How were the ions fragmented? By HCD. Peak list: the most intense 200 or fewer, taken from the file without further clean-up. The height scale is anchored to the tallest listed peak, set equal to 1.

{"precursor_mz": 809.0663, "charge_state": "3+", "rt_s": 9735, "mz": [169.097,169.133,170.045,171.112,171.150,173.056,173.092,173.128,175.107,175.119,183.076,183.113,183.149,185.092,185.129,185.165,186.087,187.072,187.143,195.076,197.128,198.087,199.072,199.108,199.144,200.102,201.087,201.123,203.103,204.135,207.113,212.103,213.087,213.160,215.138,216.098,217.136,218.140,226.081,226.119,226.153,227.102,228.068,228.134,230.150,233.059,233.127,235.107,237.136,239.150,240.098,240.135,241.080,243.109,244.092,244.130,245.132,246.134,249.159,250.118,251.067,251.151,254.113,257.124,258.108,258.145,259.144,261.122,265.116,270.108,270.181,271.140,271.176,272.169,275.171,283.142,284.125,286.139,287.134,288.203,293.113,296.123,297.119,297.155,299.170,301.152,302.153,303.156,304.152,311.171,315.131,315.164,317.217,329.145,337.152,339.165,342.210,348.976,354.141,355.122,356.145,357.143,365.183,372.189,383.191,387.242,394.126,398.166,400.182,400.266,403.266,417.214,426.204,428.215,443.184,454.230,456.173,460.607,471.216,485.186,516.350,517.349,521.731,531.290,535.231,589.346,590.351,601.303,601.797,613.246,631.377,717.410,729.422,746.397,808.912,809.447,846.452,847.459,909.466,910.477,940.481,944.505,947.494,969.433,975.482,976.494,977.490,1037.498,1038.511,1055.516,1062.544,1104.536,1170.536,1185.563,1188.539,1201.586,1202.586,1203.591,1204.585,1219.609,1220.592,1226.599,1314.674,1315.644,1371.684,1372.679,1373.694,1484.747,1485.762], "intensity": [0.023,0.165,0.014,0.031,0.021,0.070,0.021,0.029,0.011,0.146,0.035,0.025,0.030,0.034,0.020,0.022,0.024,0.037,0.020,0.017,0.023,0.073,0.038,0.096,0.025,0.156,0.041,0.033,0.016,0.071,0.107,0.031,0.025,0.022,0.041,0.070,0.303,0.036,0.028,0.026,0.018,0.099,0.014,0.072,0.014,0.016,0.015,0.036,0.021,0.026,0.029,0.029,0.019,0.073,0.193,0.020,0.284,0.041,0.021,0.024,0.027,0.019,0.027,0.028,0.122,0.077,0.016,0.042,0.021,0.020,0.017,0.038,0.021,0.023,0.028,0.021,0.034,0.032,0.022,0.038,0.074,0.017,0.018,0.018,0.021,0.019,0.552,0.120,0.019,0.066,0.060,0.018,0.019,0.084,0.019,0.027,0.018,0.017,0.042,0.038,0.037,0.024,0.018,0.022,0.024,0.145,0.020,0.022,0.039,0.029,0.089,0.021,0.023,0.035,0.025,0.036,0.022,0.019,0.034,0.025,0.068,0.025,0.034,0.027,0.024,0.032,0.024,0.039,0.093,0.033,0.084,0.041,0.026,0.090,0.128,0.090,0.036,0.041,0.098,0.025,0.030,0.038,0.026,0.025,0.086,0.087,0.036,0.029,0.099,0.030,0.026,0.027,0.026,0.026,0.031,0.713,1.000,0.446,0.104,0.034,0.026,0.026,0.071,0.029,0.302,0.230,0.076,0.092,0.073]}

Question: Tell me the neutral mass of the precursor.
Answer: It is 2424.177 Da, since (m/z − 1.00728) × 3 gives that value.

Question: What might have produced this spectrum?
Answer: GDAQAAAEGAVLGLYEYDDLKQK
Estimated probability: 0.99
Alternatives: none

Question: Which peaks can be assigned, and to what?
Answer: 275.171 y2 +QK, 403.266 y3 +K, 516.350 y4 +L, 631.377 y5 +D, 746.397 y6 +D, 909.466 y7 +Y, 1038.511 y8 +E, 1371.684 y11 +GLY, 173.056 b2 +GD, 244.092 b3 +A, 443.184 b5 +QA, 258.145 y2-NH3, 226.081 b3-H2O, 354.141 b4-H2O, 355.122 b4-NH3, 1037.498 b12-NH3, 216.098 a3, 228.134 int. GAV, 240.098 int. AEG-H2O, 258.108 int. AEG, 270.181 int. VLG, 271.140 int. AQA, 315.131 int. DAQ, 329.145 int. AAEG, 394.126 int. YDD, 456.173 int. YEY, 517.349 y4 isotope, 910.477 y7 isotope, 1372.679 y11 isotope, 1373.694 y11 2nd isotope

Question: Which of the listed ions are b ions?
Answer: b2, b3 and b5.